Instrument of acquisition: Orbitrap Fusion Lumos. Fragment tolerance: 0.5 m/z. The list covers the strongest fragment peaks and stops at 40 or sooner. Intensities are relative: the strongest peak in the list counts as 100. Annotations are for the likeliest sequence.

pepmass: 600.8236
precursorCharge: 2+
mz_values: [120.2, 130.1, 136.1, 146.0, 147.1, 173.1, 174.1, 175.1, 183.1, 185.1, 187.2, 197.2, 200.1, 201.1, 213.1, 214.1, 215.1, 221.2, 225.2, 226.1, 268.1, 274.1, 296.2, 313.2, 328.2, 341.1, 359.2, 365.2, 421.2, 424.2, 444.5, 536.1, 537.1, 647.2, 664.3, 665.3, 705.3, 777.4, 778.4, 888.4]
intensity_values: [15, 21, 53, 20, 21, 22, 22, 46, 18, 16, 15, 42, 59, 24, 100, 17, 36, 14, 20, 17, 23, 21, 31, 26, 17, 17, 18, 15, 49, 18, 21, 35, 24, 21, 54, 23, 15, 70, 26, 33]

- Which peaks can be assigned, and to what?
  y1 +R (175.1); y2 +V (274.1); y3 +F (421.2); y4 +D (536.1); y5 +Q (664.3); y6 +L (777.4); b2 +(-nh3)-QI (225.2); b3 +A (296.2); b4 +Q (424.2); b6 +LQ (665.3); y7-17 (888.4); a2 (197.2); a3 (268.1); y6 iso1 (778.4)

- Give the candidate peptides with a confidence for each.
  (-nh3)-QIAQLQDFVR
ID confidence: 99%

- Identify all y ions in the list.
  y1, y2, y3, y4, y5 and y6.

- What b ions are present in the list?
  b2, b3, b4 and b6.

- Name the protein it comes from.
  Syntaxin-5 (Stx5, Q8K1E0), residues 149 to 158.